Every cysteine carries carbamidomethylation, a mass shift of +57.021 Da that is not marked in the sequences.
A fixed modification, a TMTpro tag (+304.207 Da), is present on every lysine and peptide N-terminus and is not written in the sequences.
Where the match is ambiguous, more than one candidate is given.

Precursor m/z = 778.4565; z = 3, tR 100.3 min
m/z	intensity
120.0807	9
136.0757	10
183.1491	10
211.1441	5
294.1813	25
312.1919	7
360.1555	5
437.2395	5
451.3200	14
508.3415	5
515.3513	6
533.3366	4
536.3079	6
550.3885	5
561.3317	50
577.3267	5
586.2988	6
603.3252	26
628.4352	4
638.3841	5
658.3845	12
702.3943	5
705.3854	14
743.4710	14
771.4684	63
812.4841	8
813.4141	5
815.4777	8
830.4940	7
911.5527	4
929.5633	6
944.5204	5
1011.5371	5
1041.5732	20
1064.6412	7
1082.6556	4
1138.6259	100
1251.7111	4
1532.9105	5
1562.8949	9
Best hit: AGQPLPLTLPPELVPPSFR (0.99)
Mass error: -0.1 ppm
Explained intensity: 78%
Backbone bonds with an ion: 10 of 18
Residues whose order the peaks leave open: A1-Q3, P6-T8, P15-R19
Explained peaks:
1138.6259  y10
771.4684  b5
561.3317  b3
603.3252  y5
294.1813  int(VPP)
1041.5732  y9
743.4710  a5
658.3845  b4
183.1491  int(PL-CO)
120.0807  imm. F
1562.8949  y14
815.4777  y7
312.1919  int(PLT)
1064.6412  b8-H2O
536.3079  int(PPELV)
586.2988  y5-NH3
702.3943  y6
211.1441  int(PL)
944.5204  y8
437.2395  int(LPPE)
1082.6556  b8
1251.7111  y11
533.3366  a3

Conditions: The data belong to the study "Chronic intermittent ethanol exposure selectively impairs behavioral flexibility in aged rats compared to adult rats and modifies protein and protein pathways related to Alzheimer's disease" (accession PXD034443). The sample under study is from Rattus norvegicus. Sample details: material: hippocampus; time: young adult (8 weeks old at start); tmt mix: ethanol gavage and water gavage rats; fraction: 14. The digesting enzyme was trypsin. The mass spectrometer was Q Exactive HF.